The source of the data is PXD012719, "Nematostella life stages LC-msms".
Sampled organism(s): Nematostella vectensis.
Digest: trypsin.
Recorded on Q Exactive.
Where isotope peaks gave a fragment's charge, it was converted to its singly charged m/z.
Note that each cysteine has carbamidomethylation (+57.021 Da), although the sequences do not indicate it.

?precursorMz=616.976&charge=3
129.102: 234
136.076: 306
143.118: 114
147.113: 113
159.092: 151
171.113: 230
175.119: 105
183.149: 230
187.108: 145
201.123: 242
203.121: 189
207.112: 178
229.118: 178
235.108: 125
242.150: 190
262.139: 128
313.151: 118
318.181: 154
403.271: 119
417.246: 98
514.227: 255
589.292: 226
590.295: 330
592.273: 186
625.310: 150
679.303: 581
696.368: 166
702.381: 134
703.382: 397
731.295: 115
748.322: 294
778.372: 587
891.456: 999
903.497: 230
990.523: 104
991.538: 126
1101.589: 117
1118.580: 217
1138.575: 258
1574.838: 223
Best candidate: FSPNTSNPIIVSSGWDK, almost certain
Mods: none
Calculated monoisotopic mass: 1847.9054 Da
Matched intensity: 46%
Cleavages seen: 8 of 16
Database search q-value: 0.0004
Protein match: Small ribosomal subunit protein RACK1 (NEMVEDRAFT_v1g167953, A7S9A5)
Protein positions: 156-172
Protein's organism: Nematostella vectensis
Measured neutral mass: 1847.906 Da
Residues whose order the peaks leave open: F1-S2, P3-N7, P8-I9, S13-W15
Annotation:
129.102: 234 y1-18
136.076: 306 ?
143.118: 114 ?
147.113: 113 y1
159.092: 151 imm(W)
171.113: 230 ?
175.119: 105 ?
183.149: 230 ?
187.108: 145 ?
201.123: 242 ?
203.121: 189 ?
207.112: 178 a2
229.118: 178 ?
235.108: 125 b2
242.150: 190 ?
262.139: 128 y2
313.151: 118 int. PNT
318.181: 154 ?
403.271: 119 ?
417.246: 98 ?
514.227: 255 int. PNTSN
589.292: 226 ?
590.295: 330 ?
592.273: 186 y5
625.310: 150 ?
679.303: 581 y6
696.368: 166 ?
702.381: 134 ?
703.382: 397 ?
731.295: 115 b7-17
748.322: 294 b7
778.372: 587 y7
891.456: 999 y8
903.497: 230 ?
990.523: 104 ?
991.538: 126 ?
1101.589: 117 y10
1118.580: 217 ?
1138.575: 258 ?
1574.838: 223 ?